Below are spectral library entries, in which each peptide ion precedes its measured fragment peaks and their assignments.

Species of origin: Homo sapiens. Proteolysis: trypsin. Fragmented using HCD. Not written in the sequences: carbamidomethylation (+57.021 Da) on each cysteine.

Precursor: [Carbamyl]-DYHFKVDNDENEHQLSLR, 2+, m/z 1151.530
[
(175.119, 11) = y(1)
(257.139, 4) = int(HF-28)
(285.134, 6) = int(HF)
(288.203, 4) = y(2)
(301.126, 3)
(375.234, 14) = y(3)
(398.145, 16)
(416.155, 59)
(488.319, 12) = y(4)
(535.229, 5)
(563.224, 18)
(580.253, 8)
(616.380, 10) = y(5)
(691.316, 8)
(717.299, 5) = b(5)-17
(734.329, 9) = b(5)
(753.434, 17) = y(6)
(772.369, 6)
(790.388, 7)
(833.396, 4) = b(6)
(848.923, 2) = y(14)^2
(882.479, 4) = y(7)
(905.413, 8)
(922.446, 8) = y(15)^2
(931.396, 4) = b(7)-17
(943.954, 2)
(948.424, 6) = b(7)
(949.416, 2)
(990.972, 12) = y(16)^2
(992.466, 2)
(996.523, 9) = y(8)
(1003.971, 6)
(1012.484, 4)
(1012.983, 6)
(1072.514, 9) = y(17)^2
(1073.006, 15) = y(17)^2 M+1
(1085.495, 5)
(1094.525, 2)
(1107.548, 4) = y(9)-18
(1113.004, 2)
(1113.488, 3)
(1121.018, 9)
(1121.513, 19)
(1121.748, 2)
(1125.564, 19) = y(9)
(1130.023, 100)
(1134.493, 10)
(1143.013, 36) = parent-17^2
(1240.589, 6) = y(10)
(1337.609, 4) = y(11)-17
(1354.637, 23) = y(11)
(1452.621, 4) = y(12)-17
(1469.661, 33) = y(12)
(1551.700, 5) = y(13)-17
(1568.728, 31) = y(13)
(1644.668, 2)
(1696.831, 17) = y(14)
(1722.794, 7)
(1843.894, 9) = y(15)
(1845.872, 4)
(1869.871, 5)
(1871.880, 2)
(1886.849, 2)
(1887.882, 4)
]
Assignment confidence: 0.90
Lower-ranked matches: DYHFK[Carbamyl]VDNDENEHQLSLR, probability 0.05

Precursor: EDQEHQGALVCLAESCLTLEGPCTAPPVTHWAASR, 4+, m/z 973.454
[
(345.158, 7) = int(CLA)
(404.224, 6) = y(4)
(469.187, 6)
(487.193, 7)
(561.297, 31) = y(10)^2
(588.766, 8)
(590.302, 9) = y(5)
(624.376, 9)
(634.268, 8) = b(11)^2
(647.227, 7)
(677.299, 5)
(726.335, 7) = b(13)^2
(727.356, 9) = y(6)
(735.375, 11)
(775.878, 17) = y(14)^2
(804.392, 27) = y(15)^2
(804.892, 29) = y(15)^2 M+1
(828.413, 9) = y(7)
(844.462, 7)
(859.896, 7) = y(16)-18^2
(860.401, 10) = y(16)-17^2
(868.914, 13) = y(16)^2
(895.352, 10) = b(8)
(925.449, 8) = y(17)^2
(925.961, 17)
(929.438, 7)
(933.588, 52)
(963.996, 10)
(964.500, 21)
(965.477, 13)
(967.467, 6) = y(18)-17^2
(975.974, 20) = y(18)^2
(990.434, 4) = b(9)-18
(1008.436, 25) = b(9)
(1012.435, 7) = b(18)-18^2
(1024.523, 14) = y(9)
(1032.517, 10) = y(19)^2
(1046.685, 13)
(1089.490, 7) = b(10)-18
(1107.499, 27) = b(10)
(1112.524, 8) = y(20)^2
(1113.544, 7)
(1121.584, 100) = y(10)
(1156.043, 16) = y(21)^2
(1158.109, 10)
(1190.543, 13)
(1192.615, 15) = y(11)
(1193.706, 8)
(1194.734, 8)
(1220.564, 8) = y(22)^2
(1256.104, 11) = y(23)^2
(1257.086, 10)
(1267.546, 6) = b(11)
(1280.774, 22)
(1293.665, 11) = y(12)
(1312.627, 6) = y(24)^2
(1380.611, 6) = b(12)
(1381.628, 8)
(1393.131, 6)
(1447.749, 9)
(1449.758, 9)
(1451.666, 11) = b(13)
(1581.701, 6)
(1607.770, 10) = y(15)
]
Assignment confidence: 0.99